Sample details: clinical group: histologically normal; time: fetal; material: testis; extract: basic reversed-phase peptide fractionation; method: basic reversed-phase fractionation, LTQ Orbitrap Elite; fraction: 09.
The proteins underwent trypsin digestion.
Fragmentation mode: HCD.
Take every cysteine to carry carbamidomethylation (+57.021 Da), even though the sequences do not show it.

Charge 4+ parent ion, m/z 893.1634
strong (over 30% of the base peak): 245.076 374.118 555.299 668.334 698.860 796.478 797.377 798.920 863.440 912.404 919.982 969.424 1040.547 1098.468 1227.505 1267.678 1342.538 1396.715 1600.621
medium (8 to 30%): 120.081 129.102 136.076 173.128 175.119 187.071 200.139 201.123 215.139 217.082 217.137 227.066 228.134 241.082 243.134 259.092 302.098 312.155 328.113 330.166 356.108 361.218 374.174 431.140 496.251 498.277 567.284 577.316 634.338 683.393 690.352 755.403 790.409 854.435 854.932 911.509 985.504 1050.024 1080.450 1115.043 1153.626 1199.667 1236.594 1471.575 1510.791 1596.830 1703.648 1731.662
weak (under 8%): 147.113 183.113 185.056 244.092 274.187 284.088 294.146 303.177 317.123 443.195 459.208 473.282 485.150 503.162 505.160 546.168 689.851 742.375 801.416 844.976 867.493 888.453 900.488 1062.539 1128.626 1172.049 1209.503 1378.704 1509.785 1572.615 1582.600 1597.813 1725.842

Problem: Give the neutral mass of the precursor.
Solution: M = (m/z − 1.00728) × 4 = 3568.624 Da.

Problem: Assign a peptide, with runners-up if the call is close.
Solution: (-17.03)-QVERATEDGEEDEEMIESIENLEDLKGHSVR
How sure: confident

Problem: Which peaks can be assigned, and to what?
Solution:
y1 +R	175.119
y2 +V	274.187
y3 +S	361.218
y4 +H	498.277
y5 +G	555.299
y6 +K	683.393
y7 +L	796.478
y8 +D	911.509
y9 +E	1040.547
y10 +L	1153.626
y10++	577.316
y11 +N	1267.678
y11++	634.338
y12 +E	1396.715
y12++	698.860
y13 +I	1509.785
y13++	755.403
y14 +S	1596.830
y14++	798.920
y15++ +E	863.440
y16++ +I	919.982
y17++ +M	985.504
y18++ +E	1050.024
y20++ +DE	1172.049
b4	496.251
b5 +A	567.284
b6 +T	668.334
b7 +E	797.377
b8 +D	912.404
b9 +G	969.424
b10 +E	1098.468
b11 +E	1227.505
b12 +D	1342.538
b13 +E	1471.575
b14 +E	1600.621
b15 +M	1731.662
y12-H2O	1378.704
y12-H2O++	689.851
y12-NH3++	690.352
y14-NH3++	790.409
y15-H2O++	854.435
y15-NH3++	854.932
b10-H2O	1080.450
b11-H2O	1209.503
b14-H2O	1582.600
a2	183.113
a3	312.155
internal SI-CO	173.128
internal GE	187.071
internal NL-CO	200.139
internal SI	201.123
internal IE-CO	215.139
internal ES	217.082
internal ED-H2O	227.066
internal NL	228.134
internal EE-H2O	241.082
internal IE	243.134
internal EN	244.092
internal ED	245.076
internal EE	259.092
internal EDG-H2O	284.088
internal EDG	302.098
internal IES	330.166
internal EED-H2O	356.108
internal EED	374.118
internal EMI	374.174
internal EDGE	431.140
internal ESIE	459.208
internal EEDE	503.162
internal DEEM	505.160
y13 M+1	1510.791

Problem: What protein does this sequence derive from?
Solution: DNA replication licensing factor MCM2 (MCM2, P49736), residues 153 to 183.